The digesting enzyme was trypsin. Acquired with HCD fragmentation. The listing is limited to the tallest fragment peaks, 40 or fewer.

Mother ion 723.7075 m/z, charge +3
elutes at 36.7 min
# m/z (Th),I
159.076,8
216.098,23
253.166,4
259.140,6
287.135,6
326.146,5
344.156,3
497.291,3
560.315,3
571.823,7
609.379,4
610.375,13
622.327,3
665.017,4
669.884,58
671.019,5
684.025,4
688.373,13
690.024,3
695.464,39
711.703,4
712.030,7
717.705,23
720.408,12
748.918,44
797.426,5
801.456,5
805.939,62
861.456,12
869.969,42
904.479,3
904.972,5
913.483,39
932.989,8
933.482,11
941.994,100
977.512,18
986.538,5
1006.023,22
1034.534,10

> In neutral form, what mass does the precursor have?
2168.101 Da, from (m/z − 1.00728) × 3.

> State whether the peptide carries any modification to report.
Negative.

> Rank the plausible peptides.
TGGAGSQNGTPVRGGALGASQLGR
Probability correct: 99%

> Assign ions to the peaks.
{"y5": 560.315, "y7 +GA": 688.373, "y8 +L": 801.456, "y11 +GGA": 986.538, "y12^2 +R": 571.823, "y14^2 +PV": 669.884, "y15^2 +T": 720.408, "y16^2 +G": 748.918, "y17^2 +N": 805.939, "y18^2 +Q": 869.969, "y19^2 +S": 913.483, "y20^2 +G": 941.994, "y21^2 +A": 977.512, "y22^2 +G": 1006.023, "y22^3": 671.019, "y23^2 +G": 1034.534, "y23^3": 690.024, "b2 +TG": 159.076, "b3 +G": 216.098, "b4 +A": 287.135, "b5 +G": 344.156, "y17-17^2": 797.426, "y18-17^2": 861.456, "y19-18^2": 904.479, "y19-17^2": 904.972, "y20-18^2": 932.989, "y20-17^2": 933.482, "b5-18": 326.146, "a4": 259.140, "precursor-18^3": 717.705}